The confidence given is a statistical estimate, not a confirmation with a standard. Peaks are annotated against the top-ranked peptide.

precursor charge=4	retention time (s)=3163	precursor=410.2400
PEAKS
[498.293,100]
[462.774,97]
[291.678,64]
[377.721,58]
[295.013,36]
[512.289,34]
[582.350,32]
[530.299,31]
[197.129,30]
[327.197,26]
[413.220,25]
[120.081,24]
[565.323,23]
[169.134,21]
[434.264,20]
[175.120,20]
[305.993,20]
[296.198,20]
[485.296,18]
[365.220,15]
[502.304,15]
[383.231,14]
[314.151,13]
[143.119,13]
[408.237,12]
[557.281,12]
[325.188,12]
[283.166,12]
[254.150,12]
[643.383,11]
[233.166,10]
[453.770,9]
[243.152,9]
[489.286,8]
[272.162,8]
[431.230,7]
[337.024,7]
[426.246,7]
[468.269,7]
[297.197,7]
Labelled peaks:
mz,ion
175.120,y1 +R
485.296,y4 +PGR
243.152,y4++
582.350,y5 +P
291.678,y5++
327.197,y6++ +A
377.721,y7++ +T
434.264,y8++ +L
462.774,y9++ +G
498.293,y10++ +A
197.129,b2 +PV
296.198,b3 +V
383.231,b4 +S
530.299,b5 +F
643.383,b6 +I
468.269,y4-NH3
565.323,y5-NH3
283.166,y5-NH3++
453.770,y9-H2O++
489.286,y10-H2O++
365.220,b4-H2O
512.289,b5-H2O
169.134,a2
502.304,a5
254.150,GLT-H2O internal
272.162,GLT internal
408.237,PPGR internal
120.081,F immonium
Leading candidate: PVVSFIAGLTAPPGRR (prob. 0.90)
Modifications: none
Chemical formula: C75H124N22O19
Bonds covered: 12 of 15
Observed mass: 1636.931 Da
Order taken from the database: P1-V2, P13-R15

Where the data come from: Biological source: Homo sapiens. Protein cleavage by trypsin. The fragmentation method was HCD.